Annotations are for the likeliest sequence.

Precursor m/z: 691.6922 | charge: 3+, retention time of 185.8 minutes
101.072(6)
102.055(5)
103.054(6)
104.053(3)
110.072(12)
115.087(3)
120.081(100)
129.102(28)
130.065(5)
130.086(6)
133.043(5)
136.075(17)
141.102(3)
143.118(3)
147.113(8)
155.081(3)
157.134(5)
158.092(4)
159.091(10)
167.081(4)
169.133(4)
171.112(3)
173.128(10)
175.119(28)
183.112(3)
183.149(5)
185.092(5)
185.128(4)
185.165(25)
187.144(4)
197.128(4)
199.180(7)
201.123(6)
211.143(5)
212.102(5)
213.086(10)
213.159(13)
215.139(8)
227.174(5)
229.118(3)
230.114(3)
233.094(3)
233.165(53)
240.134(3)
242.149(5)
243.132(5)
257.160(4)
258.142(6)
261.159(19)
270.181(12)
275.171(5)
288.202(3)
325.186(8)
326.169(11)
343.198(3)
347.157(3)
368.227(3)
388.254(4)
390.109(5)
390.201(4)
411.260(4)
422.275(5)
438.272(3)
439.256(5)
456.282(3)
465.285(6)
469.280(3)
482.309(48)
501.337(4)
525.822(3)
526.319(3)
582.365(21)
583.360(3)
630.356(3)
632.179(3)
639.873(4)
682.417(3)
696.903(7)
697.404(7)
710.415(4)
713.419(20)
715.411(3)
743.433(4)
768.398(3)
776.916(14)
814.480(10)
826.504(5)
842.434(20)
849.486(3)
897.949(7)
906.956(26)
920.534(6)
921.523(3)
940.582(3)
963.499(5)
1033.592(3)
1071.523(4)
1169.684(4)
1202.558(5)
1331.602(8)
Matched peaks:
- y1, 175.119
- y2, 288.202
- y4, 482.309
- y6, 710.415
- y8++, 469.280
- y9++, 525.822
- y10++, 582.365
- y11++, 639.873
- y12++, 696.903
- y13++, 776.916
- y14++, 842.434
- y15++, 906.956
- y16++, 963.499
- b2, 261.159
- b3, 390.201
- y1-NH3, 158.092
- y3-NH3, 368.227
- y4-NH3, 465.285
- y7-NH3, 849.486
- y8-NH3, 920.534
- y13-NH3++, 768.398
- y15-H2O++, 897.949
- a2, 233.165
- int. LA-CO, 157.134
- int. PL-CO, 183.149
- int. LA, 185.128
- int. LL-CO, 199.180
- int. DL-CO, 201.123
- int. PL, 211.143
- int. LE-CO, 215.139
- int. LL, 227.174
- int. DL, 229.118
- int. LE, 243.132
- int. VEP, 326.169
- int. C(+57.02)ND, 390.109
- Imm-E, 102.055
- Imm-M, 104.053
- Imm-F, 120.081
- Imm-C(cam), 133.043
- y9++ iso1, 526.319
- y12++ iso1, 697.404
First choice: FLEMC(+57.02)NDLLARVEPPLR - 99%
Formula: C91H149N25O26S2
Theoretical neutral mass: 2072.0547 Da
Species: Homo sapiens
Observed mass: 2072.055 Da
Order not shown by the fragments: A10-R11, V12-E13

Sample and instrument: The biological material was derived from Homo sapiens. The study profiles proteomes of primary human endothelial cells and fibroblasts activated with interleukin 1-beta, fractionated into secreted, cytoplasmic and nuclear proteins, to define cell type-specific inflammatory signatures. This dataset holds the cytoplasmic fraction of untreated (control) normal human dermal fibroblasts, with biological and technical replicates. The sample: material: primary fibroblasts; treatment: untreated control; extract: cytoplasmic fraction; method: LC-MS/MS data-dependent, Q Exactive, label-free. The protein sample was treated with trypsin for digestion. MS/MS fragmentation: HCD.